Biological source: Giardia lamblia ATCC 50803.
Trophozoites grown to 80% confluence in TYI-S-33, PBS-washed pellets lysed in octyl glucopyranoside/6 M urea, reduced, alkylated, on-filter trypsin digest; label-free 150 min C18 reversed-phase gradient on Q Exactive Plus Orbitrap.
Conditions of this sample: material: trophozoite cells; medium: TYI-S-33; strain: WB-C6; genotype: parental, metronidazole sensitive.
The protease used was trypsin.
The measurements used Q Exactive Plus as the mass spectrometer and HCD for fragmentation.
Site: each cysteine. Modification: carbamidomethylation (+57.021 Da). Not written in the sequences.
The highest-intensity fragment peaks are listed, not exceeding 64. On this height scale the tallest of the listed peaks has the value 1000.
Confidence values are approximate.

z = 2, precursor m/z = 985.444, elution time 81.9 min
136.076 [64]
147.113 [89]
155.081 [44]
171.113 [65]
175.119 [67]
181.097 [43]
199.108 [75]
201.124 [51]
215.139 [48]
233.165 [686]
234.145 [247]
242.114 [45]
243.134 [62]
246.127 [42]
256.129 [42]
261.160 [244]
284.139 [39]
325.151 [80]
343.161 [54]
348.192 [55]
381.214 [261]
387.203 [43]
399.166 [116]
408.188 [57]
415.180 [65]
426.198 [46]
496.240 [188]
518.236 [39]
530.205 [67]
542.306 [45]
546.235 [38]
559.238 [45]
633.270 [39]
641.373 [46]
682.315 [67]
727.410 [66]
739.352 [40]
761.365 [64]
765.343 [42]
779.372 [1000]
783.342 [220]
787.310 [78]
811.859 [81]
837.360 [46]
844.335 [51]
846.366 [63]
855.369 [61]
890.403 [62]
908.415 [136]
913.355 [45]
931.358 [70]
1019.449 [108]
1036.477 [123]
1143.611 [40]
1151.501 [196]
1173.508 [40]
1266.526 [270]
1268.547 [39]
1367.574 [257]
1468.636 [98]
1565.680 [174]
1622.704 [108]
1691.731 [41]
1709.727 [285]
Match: FISGPTTDDQEPWDFSK (high)
Mods: none; Formula: C89H124N20O31; Share of listed intensity explained: 82%; Cleavages seen: 14 of 16; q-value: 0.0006; Organism: Giardia intestinalis
Interpreted peaks: y1 = 147.113; internal GP = 155.081; internal PT-CO = 171.113; internal PT-H2O = 181.097; internal PT = 199.108; internal IS = 201.124; a2 = 233.165; y2 = 234.145; internal SGP = 242.114; internal GPT = 256.129; b2 = 261.160; internal PW = 284.139; internal SGPT = 343.161; b3 = 348.192; y3 = 381.214; b4-H2O = 387.203; internal PWD = 399.166; internal PTTD = 415.180; y4 = 496.240; internal PWDF = 546.235; internal PWDFS = 633.270; y5 = 682.315; y6-H2O = 761.365; y6 = 779.372; y13^2 = 783.342; y14^2 = 811.859; y15-H2O^2 = 846.366; y15^2 = 855.369; y7-H2O = 890.403; y7 = 908.415; y8-NH3 = 1019.449; y8 = 1036.477; y9 = 1151.501; b11-H2O = 1173.508; y10 = 1266.526; y11 = 1367.574; y13 = 1565.680; y14 = 1622.704; y15-H2O = 1691.731; y15 = 1709.727